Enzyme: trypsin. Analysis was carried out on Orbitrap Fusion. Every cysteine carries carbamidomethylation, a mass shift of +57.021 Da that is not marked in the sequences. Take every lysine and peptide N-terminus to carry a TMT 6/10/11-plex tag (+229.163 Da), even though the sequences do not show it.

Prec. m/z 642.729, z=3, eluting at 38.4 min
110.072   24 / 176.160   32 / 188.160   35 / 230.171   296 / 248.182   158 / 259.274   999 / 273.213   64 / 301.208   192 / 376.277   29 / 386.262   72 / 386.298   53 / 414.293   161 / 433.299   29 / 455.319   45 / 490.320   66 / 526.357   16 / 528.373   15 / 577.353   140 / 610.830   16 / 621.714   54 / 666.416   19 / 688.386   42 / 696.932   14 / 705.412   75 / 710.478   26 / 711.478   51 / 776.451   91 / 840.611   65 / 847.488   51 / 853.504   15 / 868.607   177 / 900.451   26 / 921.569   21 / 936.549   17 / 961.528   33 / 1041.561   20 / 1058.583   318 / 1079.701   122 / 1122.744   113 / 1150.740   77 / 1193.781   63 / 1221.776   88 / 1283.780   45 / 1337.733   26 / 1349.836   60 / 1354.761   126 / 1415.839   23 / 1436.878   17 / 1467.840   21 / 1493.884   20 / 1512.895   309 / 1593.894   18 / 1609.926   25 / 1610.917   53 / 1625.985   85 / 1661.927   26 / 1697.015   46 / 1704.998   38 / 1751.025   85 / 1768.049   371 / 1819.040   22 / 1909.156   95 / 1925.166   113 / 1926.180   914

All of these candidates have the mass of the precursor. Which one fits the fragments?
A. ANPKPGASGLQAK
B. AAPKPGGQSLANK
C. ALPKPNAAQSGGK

C; ALPKPNAAQSGGK. Ion types: b and y; matched: 3 for A, 5 for B and 21 for C.

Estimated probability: 99%
Assigned peaks:
p: 1926.18
y9: 1058.58
y11: 1512.90
cleaved tag: 230.17
b1: 301.21
b4: 868.61
b2: 414.29
y4: 577.35
b6: 1079.70
a7: 1122.74
y6: 776.45
b8: 1221.78
y12: 1625.99
b7: 1150.74
y5: 705.41
y3: 490.32
a4: 840.61
a1: 273.21
a8: 1193.78
b9: 1349.84
a2: 386.30
y7: 847.49
y5-NH3: 688.39
y8: 961.53
y1: 376.28
y2: 433.30
y10: 1415.84
b11: 1493.88
y9-NH3: 1041.56
b9-H2O 2+: 666.42
b10: 1436.88